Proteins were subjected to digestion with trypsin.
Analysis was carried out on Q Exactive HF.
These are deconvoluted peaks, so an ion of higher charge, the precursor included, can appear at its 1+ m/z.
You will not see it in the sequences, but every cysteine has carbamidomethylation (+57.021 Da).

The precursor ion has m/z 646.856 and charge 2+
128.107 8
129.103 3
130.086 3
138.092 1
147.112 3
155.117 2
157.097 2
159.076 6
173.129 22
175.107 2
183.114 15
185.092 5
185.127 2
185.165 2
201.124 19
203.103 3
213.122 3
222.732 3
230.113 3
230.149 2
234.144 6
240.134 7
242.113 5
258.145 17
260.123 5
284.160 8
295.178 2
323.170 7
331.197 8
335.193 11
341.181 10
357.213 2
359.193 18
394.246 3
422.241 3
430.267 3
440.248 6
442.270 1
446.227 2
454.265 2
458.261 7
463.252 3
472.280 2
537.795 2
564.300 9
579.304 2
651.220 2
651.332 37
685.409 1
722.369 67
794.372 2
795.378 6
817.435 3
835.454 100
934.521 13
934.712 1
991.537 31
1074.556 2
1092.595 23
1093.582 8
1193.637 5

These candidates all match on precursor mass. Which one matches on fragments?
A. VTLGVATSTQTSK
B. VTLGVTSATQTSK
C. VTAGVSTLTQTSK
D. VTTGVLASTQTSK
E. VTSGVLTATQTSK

Option: D; peptide: VTTGVLASTQTSK. Matched fragment ions of the b and y series: 9 for A, 9 for B, 8 for C, 15 for D and 8 for E.

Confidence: 99%
Peak labels: y1-H2O = 129.103; y1-NH3 = 130.086; y1 = 147.112; int GV = 157.097; int TG = 159.076; a2 = 173.129; int TT-CO = 175.107; b2-H2O = 183.114; int TT-H2O = 185.092; int LA = 185.127; b2 = 201.124; int TT = 203.103; int TQ = 230.113; y2 = 234.144; int TGV-H2O = 240.134; int TTG-H2O = 242.113; int TGV = 258.145; int TTG = 260.123; b3-H2O = 284.160; a4 = 331.197; y3 = 335.193; b4-H2O = 341.181; b4 = 359.193; a5 = 430.267; b5-H2O = 440.248; y4-NH3 = 446.227; b5 = 458.261; y4 = 463.252; y11-H2O²⁺ = 537.795; y5 = 564.300; y6 = 651.332; y7 = 722.369; y8-H2O = 817.435; y8 = 835.454; y9 = 934.521; y10 = 991.537; y11 = 1092.595; y12 = 1193.637